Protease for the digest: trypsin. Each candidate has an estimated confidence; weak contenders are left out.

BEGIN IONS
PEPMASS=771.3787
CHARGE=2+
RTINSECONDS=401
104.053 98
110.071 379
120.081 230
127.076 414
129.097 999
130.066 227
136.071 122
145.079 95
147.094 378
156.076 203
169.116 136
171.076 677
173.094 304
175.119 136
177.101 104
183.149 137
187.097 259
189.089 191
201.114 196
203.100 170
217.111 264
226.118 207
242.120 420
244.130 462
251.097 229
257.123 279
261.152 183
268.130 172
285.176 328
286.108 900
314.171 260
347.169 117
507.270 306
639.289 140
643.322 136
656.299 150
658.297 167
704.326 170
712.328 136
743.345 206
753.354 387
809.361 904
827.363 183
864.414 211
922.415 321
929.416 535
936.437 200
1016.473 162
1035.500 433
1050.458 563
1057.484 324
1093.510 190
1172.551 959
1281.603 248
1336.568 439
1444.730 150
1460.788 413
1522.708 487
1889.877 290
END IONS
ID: GAAGIHIEDQTSTNK (firm, 99%)
Calculated monoisotopic mass: 1540.7481 Da; Error: -3.4 ppm; Backbone bonds with an ion: 7 of 14; Measured neutral mass: 1540.743 Da; Residues whose order the peaks leave open: G1-G4, E8-D9, Q10-T11, S12-T13, N14-K15
Explained peaks: y10 at 1172.551; y2-NH3 at 244.130; y9 at 1035.500; imm. H at 110.071; y8 at 922.415; b6 at 507.270; b4 at 257.123; b13 at 1281.603; b9 at 864.414; b11 at 1093.510; y2 at 261.152; y11^2 at 643.322